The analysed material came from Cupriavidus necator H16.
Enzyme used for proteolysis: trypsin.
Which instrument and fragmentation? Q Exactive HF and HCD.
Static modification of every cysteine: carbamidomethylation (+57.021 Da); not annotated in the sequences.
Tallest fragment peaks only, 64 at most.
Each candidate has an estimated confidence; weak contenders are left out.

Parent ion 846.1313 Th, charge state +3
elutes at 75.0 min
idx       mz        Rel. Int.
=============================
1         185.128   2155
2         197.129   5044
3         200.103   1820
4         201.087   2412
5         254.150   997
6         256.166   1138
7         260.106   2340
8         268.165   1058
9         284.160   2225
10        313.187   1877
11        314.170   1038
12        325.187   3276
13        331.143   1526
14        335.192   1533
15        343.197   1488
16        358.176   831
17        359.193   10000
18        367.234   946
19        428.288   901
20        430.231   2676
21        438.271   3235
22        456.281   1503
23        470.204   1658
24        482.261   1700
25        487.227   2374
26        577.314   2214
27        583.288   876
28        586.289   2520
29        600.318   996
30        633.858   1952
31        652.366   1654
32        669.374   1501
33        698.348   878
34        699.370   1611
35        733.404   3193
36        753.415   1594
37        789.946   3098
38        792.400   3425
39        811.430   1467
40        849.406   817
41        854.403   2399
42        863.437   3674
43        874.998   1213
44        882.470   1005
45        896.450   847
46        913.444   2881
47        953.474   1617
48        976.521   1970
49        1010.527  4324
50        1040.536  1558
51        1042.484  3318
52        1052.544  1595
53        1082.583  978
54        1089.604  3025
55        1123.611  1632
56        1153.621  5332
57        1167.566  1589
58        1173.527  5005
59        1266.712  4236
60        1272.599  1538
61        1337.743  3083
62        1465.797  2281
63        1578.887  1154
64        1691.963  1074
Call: ALASIPSRDELIAQLLGVMQAPVSG (tentative, 50%) / ALASIPSRDELLAQLLGVMQAPVSG (tentative, 50%)
Precursor neutral mass: 2535.372 Da
Peak identities, taking the likeliest candidate:
359.193	y4
430.231	y5
185.128	b2
256.166	b3
343.197	b4
456.281	b5
1040.536	b10
1153.621	b11
577.314	b11²⁺
1266.712	b12
633.858	b12²⁺
1337.743	b13
669.374	b13²⁺
1465.797	b14
733.404	b14²⁺
1578.887	b15
789.946	b15²⁺
1691.963	b16
874.998	b17²⁺
1089.604	b21²⁺
325.187	b4-H2O
438.271	b5-H2O
428.288	a5
197.129	internal PV
200.103	internal AQ
260.106	internal MQ
268.165	internal APV
284.160	internal PVS
313.187	internal IAQ
331.143	internal MQA
698.348	internal PSRDEL